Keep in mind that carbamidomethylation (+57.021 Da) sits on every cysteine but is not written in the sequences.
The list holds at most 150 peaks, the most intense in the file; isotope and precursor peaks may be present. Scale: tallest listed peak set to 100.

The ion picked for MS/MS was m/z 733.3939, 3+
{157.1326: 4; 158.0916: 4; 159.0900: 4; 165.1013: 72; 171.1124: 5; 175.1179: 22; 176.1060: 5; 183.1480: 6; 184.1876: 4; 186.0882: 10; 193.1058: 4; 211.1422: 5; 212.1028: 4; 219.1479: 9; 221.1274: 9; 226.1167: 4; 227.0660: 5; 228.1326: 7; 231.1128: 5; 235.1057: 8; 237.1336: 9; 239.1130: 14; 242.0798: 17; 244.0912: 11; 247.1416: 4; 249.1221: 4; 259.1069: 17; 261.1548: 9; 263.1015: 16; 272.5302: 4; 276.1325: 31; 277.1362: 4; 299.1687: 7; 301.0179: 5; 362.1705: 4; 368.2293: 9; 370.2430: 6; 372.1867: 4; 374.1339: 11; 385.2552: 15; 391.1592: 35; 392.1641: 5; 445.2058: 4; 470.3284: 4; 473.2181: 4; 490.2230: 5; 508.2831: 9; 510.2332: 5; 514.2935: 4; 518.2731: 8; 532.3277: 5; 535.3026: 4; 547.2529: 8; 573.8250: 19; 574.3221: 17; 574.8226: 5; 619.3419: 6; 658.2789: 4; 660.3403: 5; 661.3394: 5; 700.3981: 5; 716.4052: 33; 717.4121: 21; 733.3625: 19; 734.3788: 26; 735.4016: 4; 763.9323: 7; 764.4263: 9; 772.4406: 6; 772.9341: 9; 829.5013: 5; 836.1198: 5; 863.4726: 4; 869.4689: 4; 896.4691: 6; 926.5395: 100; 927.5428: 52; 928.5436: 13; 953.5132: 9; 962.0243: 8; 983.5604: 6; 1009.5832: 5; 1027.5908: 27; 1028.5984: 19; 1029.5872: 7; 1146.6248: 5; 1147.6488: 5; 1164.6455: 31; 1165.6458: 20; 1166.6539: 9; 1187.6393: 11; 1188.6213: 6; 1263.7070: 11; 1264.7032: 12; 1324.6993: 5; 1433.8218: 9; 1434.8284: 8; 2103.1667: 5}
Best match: FQDFVQGLVHTPLPSFPLR
Posterior probability: 99%
Other possibilities: none in contention
PTMs: none
Chemical formula: C105H156N26O26
Theoretical neutral mass: 2197.1684 Da
Share of listed intensity explained: 66%
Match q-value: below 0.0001
Protein: Pyruvate decarboxylase (cfp, A0A0K2GF34)
Position in protein: 323-341
Organism: Nitrospira moscoviensis
Neutral mass: 2197.160 Da
Fragment matches: {"158.0916": "y1-NH3", "171.1124": "GL internal", "175.1179": "y1", "183.1480": "PL-CO internal", "186.0882": "QG internal", "211.1422": "PL internal", "219.1479": "FV-CO internal", "228.1326": "VQ internal", "235.1057": "SF internal", "237.1336": "VH internal", "239.1130": "HT internal", "244.0912": "QD internal", "247.1416": "FV internal", "259.1069": "b2-NH3", "263.1015": "DF internal", "276.1325": "b2", "277.1362": "b2 13C", "299.1687": "QGL internal", "362.1705": "DFV internal", "368.2293": "y3-NH3", "374.1339": "b3-NH3", "385.2552": "y3", "391.1592": "b3", "392.1641": "b3 13C", "514.2935": "y9(2+)", "532.3277": "y4", "573.8250": "y10-H2O(2+)", "574.3221": "y10-H2O(2+) 13C", "574.8226": "y10-H2O(2+) 13C2", "716.4052": "y6", "717.4121": "y6 13C", "772.4406": "y14-H2O(2+)", "772.9341": "y14-NH3(2+)", "926.5395": "y8", "927.5428": "y8 13C", "928.5436": "y8 13C2", "953.5132": "y17-NH3(2+)", "962.0243": "y17(2+)", "1009.5832": "y9-H2O", "1027.5908": "y9", "1028.5984": "y9 13C", "1146.6248": "y10-H2O", "1164.6455": "y10", "1165.6458": "y10 13C", "1166.6539": "y10 13C2", "1263.7070": "y11", "1264.7032": "y11 13C", "1433.8218": "y13", "1434.8284": "y13 13C"}

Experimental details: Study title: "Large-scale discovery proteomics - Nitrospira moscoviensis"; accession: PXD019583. Sample origin: Nitrospira moscoviensis. Conditions of this sample: run type: fraction series; strain: M-1; genome: NZ_CP011801.1; material: cells; medium: NOB mineral salts medium with nitrite; setting: membrane bioreactor, steady state; extract: soluble protein fraction, high pH reversed-phase fractionated; fraction: high pH fraction 8. Digest: trypsin. These spectra were measured on Q Exactive.